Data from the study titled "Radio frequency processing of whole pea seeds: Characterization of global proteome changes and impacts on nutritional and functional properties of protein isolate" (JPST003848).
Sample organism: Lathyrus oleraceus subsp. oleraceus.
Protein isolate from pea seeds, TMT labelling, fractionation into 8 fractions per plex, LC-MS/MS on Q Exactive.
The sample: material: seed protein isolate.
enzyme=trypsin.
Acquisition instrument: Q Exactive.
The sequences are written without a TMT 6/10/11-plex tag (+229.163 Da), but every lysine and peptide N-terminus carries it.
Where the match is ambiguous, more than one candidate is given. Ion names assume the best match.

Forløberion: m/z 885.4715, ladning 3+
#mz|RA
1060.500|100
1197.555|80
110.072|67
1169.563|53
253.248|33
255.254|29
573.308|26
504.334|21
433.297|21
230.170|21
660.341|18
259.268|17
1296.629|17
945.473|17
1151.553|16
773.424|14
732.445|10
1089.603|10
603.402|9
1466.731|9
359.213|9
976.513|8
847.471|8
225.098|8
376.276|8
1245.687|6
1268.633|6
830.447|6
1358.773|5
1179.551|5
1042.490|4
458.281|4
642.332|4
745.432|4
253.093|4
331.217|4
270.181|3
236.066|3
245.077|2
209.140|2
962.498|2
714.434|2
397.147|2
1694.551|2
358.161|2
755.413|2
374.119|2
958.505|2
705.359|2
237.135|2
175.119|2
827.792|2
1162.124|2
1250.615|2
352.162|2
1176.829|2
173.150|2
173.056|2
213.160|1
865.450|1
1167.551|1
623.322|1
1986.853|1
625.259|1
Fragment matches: 376.28 -> y1 +K, 433.30 -> y2 +G, 504.33 -> y3 +A, 603.40 -> y4 +V, 732.45 -> y5 +E, 847.47 -> y6 +D, 976.51 -> y7 +E, 1089.60 -> y8 +I, 1245.69 -> y10 +GV, 1358.77 -> y11 +I, 359.21 -> b1 +E, 458.28 -> b2 +V, 573.31 -> b3 +D, 660.34 -> b4 +S, 773.42 -> b5 +L, 830.45 -> b6 +G, 945.47 -> b7 +D, 1060.50 -> b8 +D, 1197.56 -> b9 +H, 1296.63 -> b10 +V, 705.36 -> b11^2 +I, 1466.73 -> b12 +G, 714.43 -> y5-18, 958.51 -> y7-18, 642.33 -> b4-18, 755.41 -> b5-18, 1042.49 -> b8-18, 1179.55 -> b9-18, 331.22 -> a1, 745.43 -> a5, 1169.56 -> a9, 1268.63 -> a10, 173.06 -> internal GD, 209.14 -> internal HV-28, 213.16 -> internal VI, 225.10 -> internal DH-28, 237.14 -> internal HV, 245.08 -> internal ED, 253.09 -> internal DH, 270.18 -> internal VIG, 352.16 -> internal DHV, 358.16 -> internal IED, 374.12 -> internal EDE, 110.07 -> imm. H, 230.17 -> tag ion
What it could be:
- EVDSLGDDHVIGVIEDEVAGK - very high, 99%
Modified residues: only the fixed ones
Elemental formula: C109[13C]8H190N26[15N]2O41
Monoisotopic mass: 2653.3852 Da
Explained intensity: 84%
Source protein: Glucosamine 6-phosphate N-acetyltransferase (KIW84_031330, A0A9D5B071)
Location: 47-67
Taxon: Pisum sativum
Neutral mass: 2653.393 Da
Order not fixed by the main ion series: none